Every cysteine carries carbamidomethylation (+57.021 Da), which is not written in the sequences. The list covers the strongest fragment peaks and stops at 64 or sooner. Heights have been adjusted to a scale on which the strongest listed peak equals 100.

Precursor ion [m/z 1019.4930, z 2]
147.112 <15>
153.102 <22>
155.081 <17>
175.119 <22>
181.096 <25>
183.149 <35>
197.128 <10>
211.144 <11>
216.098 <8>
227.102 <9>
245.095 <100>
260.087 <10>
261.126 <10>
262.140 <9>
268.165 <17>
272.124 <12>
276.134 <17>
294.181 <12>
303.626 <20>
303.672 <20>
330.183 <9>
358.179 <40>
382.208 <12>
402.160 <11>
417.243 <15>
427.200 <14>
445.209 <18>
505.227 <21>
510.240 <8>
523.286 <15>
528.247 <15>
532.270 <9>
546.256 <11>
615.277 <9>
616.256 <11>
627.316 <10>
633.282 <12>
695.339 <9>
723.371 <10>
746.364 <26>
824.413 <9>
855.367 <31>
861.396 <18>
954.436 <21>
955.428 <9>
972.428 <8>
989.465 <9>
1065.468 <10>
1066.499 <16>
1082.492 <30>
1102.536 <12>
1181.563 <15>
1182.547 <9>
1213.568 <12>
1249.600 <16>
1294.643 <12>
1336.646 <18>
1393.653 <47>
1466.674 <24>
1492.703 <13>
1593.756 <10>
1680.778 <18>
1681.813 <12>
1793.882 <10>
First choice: PM(ox)LSTVGSFLQDLQNEDK, 0.99
PTMs: oxidation on M2
Elemental formula: C87H140N22O32S
Theoretical neutral mass: 2036.9725 Da
Precursor error: -0.5 ppm
Intensity explained: 51%
Bonds covered: 15 of 17
Protein: Calcium uniporter regulatory subunit MCUb, mitochondrial (MCUB, Q9NWR8)
Location: 88-105
Taxon: Homo sapiens
Precursor neutral mass: 2036.971 Da
Order not fixed by the main ion series: P1-M2, N15-E16
Fragment ions:
y1 147.112
y2 262.140
y4 505.227
y5 633.282
y6 746.364
y7 861.396
y8 989.465
y9 1102.536
y10 1249.600
y11 1336.646
y12 1393.653
y13 1492.703
y14 1593.756
y15 1680.778
y16 1793.882
b2 245.095
b3 358.179
b4 445.209
b5 546.256
y5-H2O 615.277
y5-NH3 616.256
y8-NH3 972.428
b2-CH4SO 181.096
b3-CH4SO 294.181
b4-H2O 427.200
b5-H2O 528.247
b6-H2O 627.316
a3 330.183
internal M(ox)L 261.126

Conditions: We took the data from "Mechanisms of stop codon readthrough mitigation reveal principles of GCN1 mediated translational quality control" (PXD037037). The study covers Caenorhabditis elegans and Homo sapiens. Digestion of the proteins employed trypsin. Precursors were fragmented using HCD; instrument: Q Exactive HF.